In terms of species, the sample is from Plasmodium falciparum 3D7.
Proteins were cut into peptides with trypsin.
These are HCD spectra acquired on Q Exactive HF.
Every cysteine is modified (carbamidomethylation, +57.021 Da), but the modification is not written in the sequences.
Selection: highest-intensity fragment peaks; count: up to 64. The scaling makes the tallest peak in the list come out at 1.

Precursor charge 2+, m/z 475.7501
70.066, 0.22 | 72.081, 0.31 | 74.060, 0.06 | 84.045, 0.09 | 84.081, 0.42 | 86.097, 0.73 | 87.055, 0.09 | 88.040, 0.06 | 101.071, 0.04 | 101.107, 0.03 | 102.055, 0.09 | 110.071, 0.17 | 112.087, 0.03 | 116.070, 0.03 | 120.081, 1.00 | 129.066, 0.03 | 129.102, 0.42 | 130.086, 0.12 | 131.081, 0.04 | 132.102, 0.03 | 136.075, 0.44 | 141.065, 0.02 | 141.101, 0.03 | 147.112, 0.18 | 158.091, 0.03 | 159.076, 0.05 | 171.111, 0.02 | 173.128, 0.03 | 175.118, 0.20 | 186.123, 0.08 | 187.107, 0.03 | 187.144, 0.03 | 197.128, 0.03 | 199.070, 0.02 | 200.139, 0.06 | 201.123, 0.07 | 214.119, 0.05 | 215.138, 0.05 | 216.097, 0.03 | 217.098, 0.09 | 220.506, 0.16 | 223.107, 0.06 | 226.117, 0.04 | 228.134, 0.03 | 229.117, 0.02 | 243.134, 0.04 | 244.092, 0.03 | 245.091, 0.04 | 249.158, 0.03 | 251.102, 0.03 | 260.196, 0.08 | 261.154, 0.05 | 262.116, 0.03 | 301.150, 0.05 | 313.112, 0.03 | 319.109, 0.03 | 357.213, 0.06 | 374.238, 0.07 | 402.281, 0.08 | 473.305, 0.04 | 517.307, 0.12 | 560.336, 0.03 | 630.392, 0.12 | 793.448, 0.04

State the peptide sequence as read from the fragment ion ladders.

The precursor appears at m/z 475.7501 with charge 2+; its neutral mass is 949.486 Da.

The y ladder begins at 19.018 (water plus a proton) and is read from the C-terminus:
y1 147.112: +128.094 = K
y2 260.196: +113.084 = L/I
y3 374.238: +114.042 = N
y4 473.305: +99.067 = V
y5 560.336: +87.031 = S
From the last y ion to the whole peptide (MH+): 390.16 = a gap, left open

Reading, N- to C-terminus: [390.16 Da]SVNLK (unresolved stretches are given as masses). Read L as L or I.

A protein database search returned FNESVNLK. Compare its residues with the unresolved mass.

390.16 Da is FNE, whose residues add up to 390.154.
Calculated mass 949.487 Da; observed 949.486 Da.

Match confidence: 99%
Fragment annotation:
mz,ion
120.08,imm F
86.10,imm L/I
84.08,imm K-NH3
129.10,y1-H2O+
72.08,imm V
147.11,y1+
130.09,y1-NH3+
87.06,imm N
102.06,imm E
84.05,imm E-H2O
260.20,y2+
374.24,y3+
357.21,y3-NH3+
301.15,internal SVN
473.31,y4+
245.09,b2-NH3+
262.12,b2+
560.34,y5+
101.11,imm K